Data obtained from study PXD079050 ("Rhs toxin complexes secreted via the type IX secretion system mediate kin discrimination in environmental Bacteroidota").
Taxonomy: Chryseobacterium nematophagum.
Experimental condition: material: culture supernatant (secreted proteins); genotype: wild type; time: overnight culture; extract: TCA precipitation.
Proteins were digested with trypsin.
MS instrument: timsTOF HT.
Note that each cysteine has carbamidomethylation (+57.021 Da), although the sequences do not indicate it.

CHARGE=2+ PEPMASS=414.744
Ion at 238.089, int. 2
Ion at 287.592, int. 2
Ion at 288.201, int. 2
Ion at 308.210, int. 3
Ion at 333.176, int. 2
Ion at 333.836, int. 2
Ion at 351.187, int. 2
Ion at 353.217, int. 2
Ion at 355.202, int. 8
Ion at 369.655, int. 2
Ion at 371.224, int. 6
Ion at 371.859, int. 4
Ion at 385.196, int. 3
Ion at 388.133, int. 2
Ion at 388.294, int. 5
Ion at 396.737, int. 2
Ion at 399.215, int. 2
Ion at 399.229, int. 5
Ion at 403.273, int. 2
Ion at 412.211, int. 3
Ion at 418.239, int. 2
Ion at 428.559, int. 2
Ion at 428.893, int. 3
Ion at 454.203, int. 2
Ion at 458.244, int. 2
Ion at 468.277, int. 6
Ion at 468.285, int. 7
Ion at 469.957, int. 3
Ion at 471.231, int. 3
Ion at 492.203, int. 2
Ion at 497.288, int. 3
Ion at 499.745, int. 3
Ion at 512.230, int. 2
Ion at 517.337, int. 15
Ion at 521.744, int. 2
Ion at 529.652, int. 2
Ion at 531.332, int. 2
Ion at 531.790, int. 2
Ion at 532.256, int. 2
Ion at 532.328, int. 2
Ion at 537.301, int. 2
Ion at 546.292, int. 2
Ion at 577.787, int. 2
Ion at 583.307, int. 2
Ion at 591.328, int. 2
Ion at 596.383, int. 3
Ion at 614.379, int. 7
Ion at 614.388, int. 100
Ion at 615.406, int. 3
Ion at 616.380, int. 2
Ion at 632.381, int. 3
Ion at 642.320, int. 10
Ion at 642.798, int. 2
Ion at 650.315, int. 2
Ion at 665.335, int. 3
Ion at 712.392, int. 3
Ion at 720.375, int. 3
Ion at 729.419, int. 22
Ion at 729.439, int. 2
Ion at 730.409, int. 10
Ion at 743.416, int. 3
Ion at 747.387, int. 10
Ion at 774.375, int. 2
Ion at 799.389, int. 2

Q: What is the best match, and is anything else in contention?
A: VDPEKIK
Certainty: probable, 95%
Lower-ranked matches: none found

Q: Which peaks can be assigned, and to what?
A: 614.388 (y5), 729.419 (y6), 517.337 (y4), 468.285 (PEKI internal), 388.294 (y3), 596.383 (y5-H2O), 712.392 (y6-NH3), 333.176 (b6-NH3++)

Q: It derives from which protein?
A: Uncharacterized protein (D1631_15340, A0A3M7TJC9), residues 139 to 145 (not unique: other genes encoding it, 1).

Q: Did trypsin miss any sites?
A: The enzyme failed to cut after K5, giving a count of 1.

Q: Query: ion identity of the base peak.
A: The peak at m/z 614.388 is assigned to y5, which represents the last 5 residues (PEKIK), charge 1+.

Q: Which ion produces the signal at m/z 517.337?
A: The identity of the m/z 517.337 peak is y4: the last 4 residues (EKIK), charge 1+.